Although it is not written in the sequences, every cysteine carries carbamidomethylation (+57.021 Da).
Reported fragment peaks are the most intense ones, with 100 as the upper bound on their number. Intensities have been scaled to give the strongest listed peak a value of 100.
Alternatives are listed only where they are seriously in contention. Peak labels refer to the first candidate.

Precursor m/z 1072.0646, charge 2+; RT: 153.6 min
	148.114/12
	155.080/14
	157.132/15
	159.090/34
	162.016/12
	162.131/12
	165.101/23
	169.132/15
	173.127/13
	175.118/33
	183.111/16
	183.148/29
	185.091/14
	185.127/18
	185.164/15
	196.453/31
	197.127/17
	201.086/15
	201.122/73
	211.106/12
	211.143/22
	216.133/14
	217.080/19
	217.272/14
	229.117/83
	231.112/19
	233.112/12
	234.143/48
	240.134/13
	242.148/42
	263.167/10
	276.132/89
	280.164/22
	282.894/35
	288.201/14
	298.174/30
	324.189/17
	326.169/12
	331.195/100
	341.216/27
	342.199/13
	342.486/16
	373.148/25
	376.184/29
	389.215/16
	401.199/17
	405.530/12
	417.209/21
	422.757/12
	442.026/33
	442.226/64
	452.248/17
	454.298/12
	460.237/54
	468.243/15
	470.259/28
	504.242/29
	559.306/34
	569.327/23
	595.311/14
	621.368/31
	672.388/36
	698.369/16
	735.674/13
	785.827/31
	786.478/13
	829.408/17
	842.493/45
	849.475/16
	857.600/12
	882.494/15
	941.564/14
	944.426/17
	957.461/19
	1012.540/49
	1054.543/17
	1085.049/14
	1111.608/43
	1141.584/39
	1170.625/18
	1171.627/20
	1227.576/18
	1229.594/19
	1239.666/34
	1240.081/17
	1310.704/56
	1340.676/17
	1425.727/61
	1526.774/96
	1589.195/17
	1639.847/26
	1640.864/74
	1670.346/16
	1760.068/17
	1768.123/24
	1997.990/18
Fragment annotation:
175.118,y1
201.122,a2
211.106,b2-H2O
229.117,b2
288.201,y2
376.184,b3
389.215,IFQ internal
401.199,LTDA internal
504.242,b4
621.368,y5
849.475,y7
1012.540,y8
1111.608,y9
1239.666,y10
1310.704,y11
1425.727,y12
1526.774,y13
1639.847,y14
Putative IDs:
1. DIFQLTDAQVYEVFSVIR, probability 0.90
Chemical formula: C99H151N23O30
Theoretical neutral mass: 2142.0997 Da
Precursor error: +7.0 ppm
Intensity explained: 28%
Protein: Dihydropyrimidinase like 2b (DPYSL2, A0A671Z2J7)
Measured neutral mass: 2142.115 Da
Residues whose order the peaks leave open: D1-I2, E12-V13, F14-V16

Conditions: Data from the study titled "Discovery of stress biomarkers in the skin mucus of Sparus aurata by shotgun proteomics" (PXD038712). The sample analysed here came from Sparus aurata. The sample: material: skin mucus; treatment: repeated net-handling. The protease used was trypsin. Measured on Q Exactive.